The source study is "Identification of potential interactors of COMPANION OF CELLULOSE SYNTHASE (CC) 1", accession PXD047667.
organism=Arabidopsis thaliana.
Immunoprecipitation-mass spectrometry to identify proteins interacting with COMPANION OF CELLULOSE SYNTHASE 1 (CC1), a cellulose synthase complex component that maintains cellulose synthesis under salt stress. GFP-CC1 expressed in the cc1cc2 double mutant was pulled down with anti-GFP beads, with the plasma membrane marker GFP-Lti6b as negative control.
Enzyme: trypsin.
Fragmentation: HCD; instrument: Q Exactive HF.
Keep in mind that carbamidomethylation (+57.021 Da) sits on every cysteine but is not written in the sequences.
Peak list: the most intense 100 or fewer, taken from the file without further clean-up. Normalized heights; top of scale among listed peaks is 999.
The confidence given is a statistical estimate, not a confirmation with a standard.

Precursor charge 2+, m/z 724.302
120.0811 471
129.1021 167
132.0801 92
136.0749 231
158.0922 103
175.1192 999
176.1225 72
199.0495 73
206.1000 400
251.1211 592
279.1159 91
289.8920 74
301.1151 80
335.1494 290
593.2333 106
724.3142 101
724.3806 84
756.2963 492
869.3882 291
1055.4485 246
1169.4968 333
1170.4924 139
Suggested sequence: MFNGELYEECR, 0.99
Formula: C61H90N16O21S2
Monoisotopic mass: 1446.5908 Da
Intensity explained: 82%
Cleavages seen: 7 of 10
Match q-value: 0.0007
Organism: Arabidopsis thaliana
Residues whose order the peaks leave open: M1-F2, G4-E5
Fragment ions:
immonium F 120.0811
immonium Y 136.0749
y1-NH3 158.0922
y1 175.1192
y1 M+1 176.1225
a2 251.1211
b2 279.1159
int. NGE 301.1151
y2 335.1494
y4 593.2333
y5 756.2963
y6 869.3882
y8 1055.4485
y9 1169.4968
y9 M+1 1170.4924